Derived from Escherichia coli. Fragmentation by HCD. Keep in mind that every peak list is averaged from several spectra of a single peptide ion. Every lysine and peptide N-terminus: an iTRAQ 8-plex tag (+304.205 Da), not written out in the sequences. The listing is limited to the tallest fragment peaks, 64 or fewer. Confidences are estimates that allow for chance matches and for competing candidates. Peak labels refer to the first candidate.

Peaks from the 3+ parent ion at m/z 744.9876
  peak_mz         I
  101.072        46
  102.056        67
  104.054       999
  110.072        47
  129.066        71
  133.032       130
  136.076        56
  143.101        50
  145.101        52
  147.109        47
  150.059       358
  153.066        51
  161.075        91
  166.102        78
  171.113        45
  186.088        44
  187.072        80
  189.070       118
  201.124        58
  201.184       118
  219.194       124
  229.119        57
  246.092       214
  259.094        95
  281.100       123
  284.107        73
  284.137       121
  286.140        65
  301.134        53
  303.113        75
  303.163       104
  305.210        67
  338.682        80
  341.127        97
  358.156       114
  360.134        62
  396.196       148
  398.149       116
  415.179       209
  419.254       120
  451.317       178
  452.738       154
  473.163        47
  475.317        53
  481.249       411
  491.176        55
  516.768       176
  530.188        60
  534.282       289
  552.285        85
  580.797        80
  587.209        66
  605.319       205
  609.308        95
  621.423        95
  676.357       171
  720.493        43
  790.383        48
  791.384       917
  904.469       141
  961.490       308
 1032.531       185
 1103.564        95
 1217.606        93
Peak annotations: [(101.072, "GA-CO internal"), (104.054, "imm(M)"), (129.066, "GA internal"), (150.059, "y1"), (161.075, "GM-CO internal"), (171.113, "LG internal"), (186.088, "AGG internal"), (187.072, "DA internal"), (189.070, "GM internal"), (201.124, "DL-CO internal"), (229.119, "DL internal"), (246.092, "GGM internal"), (281.100, "y2"), (286.140, "DLG internal"), (303.113, "GGMG internal"), (305.210, "whole tag"), (419.254, "b1"), (534.282, "b2"), (605.319, "b3"), (676.357, "b4"), (791.384, "b5"), (904.469, "b6"), (961.490, "b7"), (1032.531, "b8"), (1103.564, "b9"), (1217.606, "b11")]
Shortlist: {"NDAADLGAAGGMGGMGGMGGMM": "99%"}
Molecular formula: C80[13C]7H145N26[15N]O31S5
Calculated monoisotopic mass: 2231.9409 Da
Share of listed intensity explained: 57%
Bond coverage: 12 of 21
Protein: Chaperonin GroEL (groEL, P0A6F5)
Position in protein: 527-548
Order not shown by the fragments: M12-G20